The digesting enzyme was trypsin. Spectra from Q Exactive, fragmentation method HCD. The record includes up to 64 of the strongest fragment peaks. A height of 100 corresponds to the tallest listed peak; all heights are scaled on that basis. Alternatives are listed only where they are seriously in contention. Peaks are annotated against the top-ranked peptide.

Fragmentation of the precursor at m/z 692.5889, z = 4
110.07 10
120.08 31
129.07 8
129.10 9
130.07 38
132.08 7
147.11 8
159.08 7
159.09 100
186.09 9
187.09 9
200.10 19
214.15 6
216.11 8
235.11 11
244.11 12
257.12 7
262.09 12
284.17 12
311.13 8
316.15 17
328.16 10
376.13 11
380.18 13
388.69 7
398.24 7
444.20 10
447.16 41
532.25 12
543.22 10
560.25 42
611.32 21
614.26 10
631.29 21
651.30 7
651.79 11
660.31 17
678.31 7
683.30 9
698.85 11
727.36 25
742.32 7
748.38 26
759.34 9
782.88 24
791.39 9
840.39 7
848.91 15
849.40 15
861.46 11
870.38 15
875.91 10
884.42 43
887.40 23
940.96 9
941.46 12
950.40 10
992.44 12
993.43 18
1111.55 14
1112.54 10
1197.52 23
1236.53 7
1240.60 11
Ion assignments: [(147.11, "y1"), (284.17, "y2"), (611.32, "y5"), (748.38, "y6"), (861.46, "y7"), (1111.55, "y9"), (1240.60, "y10"), (698.85, "y12++"), (727.36, "y13++"), (791.39, "y14++"), (848.91, "y15++"), (884.42, "y16++"), (940.96, "y17++"), (262.09, "b2"), (376.13, "b3"), (447.16, "b4"), (560.25, "b5"), (631.29, "b6"), (759.34, "b7"), (887.40, "b8"), (129.10, "y1-H2O"), (782.88, "y14-NH3++"), (840.39, "y15-NH3++"), (875.91, "y16-NH3++"), (543.22, "b5-NH3"), (614.26, "b6-NH3"), (742.32, "b7-NH3"), (870.38, "b8-NH3"), (532.25, "a5"), (186.09, "NA internal"), (200.10, "AQ internal"), (257.12, "QQ internal"), (316.15, "VES internal"), (328.16, "AQQ internal"), (110.07, "imm H"), (941.46, "y17++ isotope")]
Best candidate: M[+15.9949]NNAIAQQIADQGGVESYLHAQQHK
Conf.: 0.99
Modified residues: oxidation on M1
Monoisotopic mass: 2766.3144 Da
Precursor error: +4.4 ppm
Explained intensity: 57%
Stretches of unproven order: M1-N2, G14-V15, S17-Y18, A21-Q23